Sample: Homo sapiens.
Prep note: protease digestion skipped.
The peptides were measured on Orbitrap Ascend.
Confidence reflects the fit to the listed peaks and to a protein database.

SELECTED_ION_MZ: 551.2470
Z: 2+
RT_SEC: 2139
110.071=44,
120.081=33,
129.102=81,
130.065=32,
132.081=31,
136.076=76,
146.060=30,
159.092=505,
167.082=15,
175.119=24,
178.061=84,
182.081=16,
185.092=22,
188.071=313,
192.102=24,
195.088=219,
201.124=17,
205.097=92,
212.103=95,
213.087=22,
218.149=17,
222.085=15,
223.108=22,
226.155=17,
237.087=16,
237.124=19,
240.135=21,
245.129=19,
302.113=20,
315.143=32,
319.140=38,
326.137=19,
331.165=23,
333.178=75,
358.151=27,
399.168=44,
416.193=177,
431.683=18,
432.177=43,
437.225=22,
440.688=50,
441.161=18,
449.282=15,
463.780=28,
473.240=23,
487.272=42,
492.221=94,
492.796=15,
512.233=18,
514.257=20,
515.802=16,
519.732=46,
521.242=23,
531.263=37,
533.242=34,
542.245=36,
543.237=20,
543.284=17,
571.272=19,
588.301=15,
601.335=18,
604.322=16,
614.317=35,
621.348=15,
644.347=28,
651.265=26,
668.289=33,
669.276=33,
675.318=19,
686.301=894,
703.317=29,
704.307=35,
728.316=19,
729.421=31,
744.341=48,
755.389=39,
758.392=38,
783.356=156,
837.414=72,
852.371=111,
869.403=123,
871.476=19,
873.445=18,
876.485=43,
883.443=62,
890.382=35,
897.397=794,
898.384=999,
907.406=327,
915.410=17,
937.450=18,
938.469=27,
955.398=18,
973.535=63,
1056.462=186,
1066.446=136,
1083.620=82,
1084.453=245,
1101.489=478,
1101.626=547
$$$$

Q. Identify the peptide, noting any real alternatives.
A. GHYRGDPNW
Posterior probability: 99%

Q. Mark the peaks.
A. [(110.07, "H immonium"), (136.08, "Y immonium"), (159.09, "W immonium"), (185.09, "internal DP-CO"), (195.09, "b2+"), (205.10, "y1+"), (212.10, "internal PN"), (213.09, "internal DP"), (302.11, "y2-NH3+"), (319.14, "y2+"), (358.15, "b3+"), (399.17, "y3-NH3+"), (416.19, "y3+"), (440.69, "b8-NH3++"), (492.22, "internal YRGD"), (514.26, "b4+"), (542.25, "prec-H2O++"), (571.27, "b5+"), (668.29, "b6-H2O+"), (669.28, "b6-NH3+"), (686.30, "b6+"), (744.34, "y6+"), (783.36, "b7+"), (869.40, "a8+"), (890.38, "y7-NH3+"), (897.40, "b8+"), (907.41, "y7+"), (1101.49, "prec+")]

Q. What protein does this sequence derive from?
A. Transgelin (TAGLN, Q01995), residues 143 to 151.